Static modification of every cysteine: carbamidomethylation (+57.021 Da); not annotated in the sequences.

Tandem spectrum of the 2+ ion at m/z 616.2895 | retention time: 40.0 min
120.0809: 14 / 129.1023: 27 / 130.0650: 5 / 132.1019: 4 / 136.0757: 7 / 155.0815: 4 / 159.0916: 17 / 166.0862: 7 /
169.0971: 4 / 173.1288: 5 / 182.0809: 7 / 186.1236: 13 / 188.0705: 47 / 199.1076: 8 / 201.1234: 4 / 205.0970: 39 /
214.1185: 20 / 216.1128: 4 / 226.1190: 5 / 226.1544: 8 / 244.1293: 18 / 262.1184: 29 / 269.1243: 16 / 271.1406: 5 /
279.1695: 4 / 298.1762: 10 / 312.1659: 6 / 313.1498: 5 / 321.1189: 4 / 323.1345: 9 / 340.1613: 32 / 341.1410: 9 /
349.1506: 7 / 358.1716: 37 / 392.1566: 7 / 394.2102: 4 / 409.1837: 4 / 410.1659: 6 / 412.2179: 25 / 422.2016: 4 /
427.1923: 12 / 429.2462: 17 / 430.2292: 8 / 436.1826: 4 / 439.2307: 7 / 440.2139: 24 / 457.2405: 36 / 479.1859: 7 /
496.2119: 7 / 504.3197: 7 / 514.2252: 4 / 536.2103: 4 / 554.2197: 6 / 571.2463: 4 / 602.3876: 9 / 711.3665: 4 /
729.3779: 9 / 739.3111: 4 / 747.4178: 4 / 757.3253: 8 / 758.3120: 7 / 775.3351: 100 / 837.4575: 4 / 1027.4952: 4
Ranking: {"SGVNVPGNASSGW": "almost certain, 99%"}
PTMs: none; Mass error: +1.2 ppm; Explained intensity: 58%; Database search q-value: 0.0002; Order not fixed by the main ion series: S1-V3, P6-A9
Fragment ions:
ion	m/z
internal PG	155.0815
W immonium	159.0916
internal VN-CO	186.1236
y1	205.0970
internal VN	214.1185
b3-H2O	226.1190
b3	244.1293
y2	262.1184
internal PGN	269.1243
internal GVN	271.1406
b4-H2O	340.1613
y3	349.1506
b4	358.1716
internal PGNAS	427.1923
a5	429.2462
y4	436.1826
b5-H2O	439.2307
b5-NH3	440.2139
b5	457.2405
internal PGNASS	514.2252
y8-H2O	757.3253
y8-NH3	758.3120
y8	775.3351

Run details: The sample derives from Homo sapiens. Experimental condition: strain: HEK 293T; extract: chymotrypsin digest. Digest: chymotrypsin. Peptides were fragmented with HCD and the spectra were recorded on Q Exactive.